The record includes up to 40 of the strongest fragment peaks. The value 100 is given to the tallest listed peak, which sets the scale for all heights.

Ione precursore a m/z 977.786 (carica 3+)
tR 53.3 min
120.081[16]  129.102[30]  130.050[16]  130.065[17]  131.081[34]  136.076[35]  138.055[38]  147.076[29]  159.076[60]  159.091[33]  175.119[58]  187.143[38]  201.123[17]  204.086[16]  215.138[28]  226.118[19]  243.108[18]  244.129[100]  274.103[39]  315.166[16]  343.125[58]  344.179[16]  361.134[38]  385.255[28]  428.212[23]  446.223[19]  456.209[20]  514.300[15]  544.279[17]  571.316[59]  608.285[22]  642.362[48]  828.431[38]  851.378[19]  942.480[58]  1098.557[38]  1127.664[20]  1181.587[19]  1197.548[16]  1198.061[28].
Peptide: SADSIWVNDRDANNQM[Oxidation]GVNWAGPIER - good
Mods: oxidation on M16; From protein: Glycosyl hydrolase, putative (AFUA_2G00680, Q4WIT8); Termini: one end was not made by the enzyme; Order taken from the database: S1-A2, I5-M16, G17-V18, P23-E25
Fragment ions: 131.081 (a2); 159.076 (b2); 159.091 (Imm-W); 175.119 (y1); 201.123 (internal SI); 226.118 (internal AGP); 243.108 (internal NQ); 274.103 (b3); 343.125 (b4-18); 361.134 (b4); 456.209 (b5-18); 514.300 (y4); 571.316 (y5); 642.362 (y6); 828.431 (y7); 942.480 (y8); 1098.557 (y10)

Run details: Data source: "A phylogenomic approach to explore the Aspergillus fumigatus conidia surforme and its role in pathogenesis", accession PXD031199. The sample was digested using trypsin. Spectra were acquired on Q Exactive HF.